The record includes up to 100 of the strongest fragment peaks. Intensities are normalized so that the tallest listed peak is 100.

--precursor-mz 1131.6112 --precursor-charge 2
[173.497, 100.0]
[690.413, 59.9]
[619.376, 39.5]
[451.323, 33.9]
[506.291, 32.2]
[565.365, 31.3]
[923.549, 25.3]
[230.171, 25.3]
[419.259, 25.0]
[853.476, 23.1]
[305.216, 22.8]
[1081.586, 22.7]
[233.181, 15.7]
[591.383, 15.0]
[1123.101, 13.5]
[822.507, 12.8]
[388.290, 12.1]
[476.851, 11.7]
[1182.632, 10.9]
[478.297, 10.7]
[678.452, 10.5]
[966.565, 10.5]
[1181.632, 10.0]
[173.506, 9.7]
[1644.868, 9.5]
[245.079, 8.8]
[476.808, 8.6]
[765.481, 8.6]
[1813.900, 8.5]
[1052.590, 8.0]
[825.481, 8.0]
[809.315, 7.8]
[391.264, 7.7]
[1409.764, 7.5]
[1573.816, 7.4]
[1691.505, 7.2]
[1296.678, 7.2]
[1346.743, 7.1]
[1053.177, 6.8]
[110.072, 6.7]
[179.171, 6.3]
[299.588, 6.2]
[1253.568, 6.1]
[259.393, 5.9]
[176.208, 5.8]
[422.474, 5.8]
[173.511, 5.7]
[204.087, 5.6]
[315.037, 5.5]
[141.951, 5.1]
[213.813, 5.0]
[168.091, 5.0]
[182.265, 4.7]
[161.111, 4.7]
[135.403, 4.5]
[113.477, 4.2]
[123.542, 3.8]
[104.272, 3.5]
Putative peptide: [+304.2071]-NSIAYLDEETGSLNK[+304.2071] (prob. 99%)
Formula: C86[13C]14H162N20[15N]4O34; Theoretical neutral mass: 2261.2036 Da; Precursor error: +1.9 ppm; Matched intensity: 58%; Bonds covered: 14 of 14; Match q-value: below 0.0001; Taxon: Mus musculus
Marked peaks:
690.413  b4
619.376  b3
451.323  y1
506.291  b2
565.365  y2
923.549  y6
419.259  b1
853.476  b5
305.216  cleaved tag
1081.586  b7
591.383  a3
1123.101  p-NH3++
822.507  y5
1182.632  y8 M+1
478.297  a2
678.452  y3
966.565  b6
1181.632  y8
245.079  int. DE
765.481  y4
1052.590  y7
825.481  a5
391.264  a1
1409.764  y10
1296.678  y9

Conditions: Organism: Mus musculus. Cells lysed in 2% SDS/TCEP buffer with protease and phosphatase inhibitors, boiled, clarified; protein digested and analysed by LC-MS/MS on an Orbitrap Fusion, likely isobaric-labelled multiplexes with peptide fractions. Digestion of the proteins employed trypsin. Acquisition: HCD on Orbitrap Fusion.